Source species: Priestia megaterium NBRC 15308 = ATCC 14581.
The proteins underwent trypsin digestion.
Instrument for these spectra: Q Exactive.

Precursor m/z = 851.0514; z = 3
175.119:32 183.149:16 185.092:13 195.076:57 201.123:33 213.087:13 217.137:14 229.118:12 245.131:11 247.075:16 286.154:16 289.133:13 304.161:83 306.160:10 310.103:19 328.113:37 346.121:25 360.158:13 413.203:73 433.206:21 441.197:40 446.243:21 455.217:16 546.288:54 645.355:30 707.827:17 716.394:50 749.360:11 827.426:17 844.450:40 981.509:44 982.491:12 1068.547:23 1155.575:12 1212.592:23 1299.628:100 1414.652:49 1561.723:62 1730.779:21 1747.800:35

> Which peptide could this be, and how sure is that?
ETDIMDVWFDSGSSHQAVLEER, 0.99

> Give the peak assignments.
1299.628 (y12); 304.161 (y2); 1561.723 (y14); 546.288 (y4); 716.394 (y6); 1414.652 (y13); 981.509 (y8); 441.197 (b4-18); 844.450 (y7); 328.113 (b3-18); 1747.800 (y15); 201.123 (internal-DI-28); 175.119 (y1); 645.355 (y5); 346.121 (b3); 1212.592 (y11); 1068.547 (y9); 1730.779 (y15-17); 433.206 (y3); 827.426 (y7-17); 707.827 (y13^2); 247.075 (internal-MD); 286.154 (y2-18); 217.137 (internal-IM-28); 360.158 (internal-DIM); 213.087 (b2-18); 229.118 (internal-DI); 1155.575 (y10); 245.131 (internal-IM)

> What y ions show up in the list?
y1, y2, y3, y4, y5, y6, y7, y8, y9, y10, y11, y12, y13, y14 and y15.

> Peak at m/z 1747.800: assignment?
Ion: y15. m/z: 1747.800. Corresponds to the last 15 residues (WFDSGSSHQAVLEER), charge 1+.

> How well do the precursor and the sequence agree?
The theoretical value, m/z 851.0517, yields a relative error of -0.4 ppm.

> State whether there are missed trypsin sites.
It has none.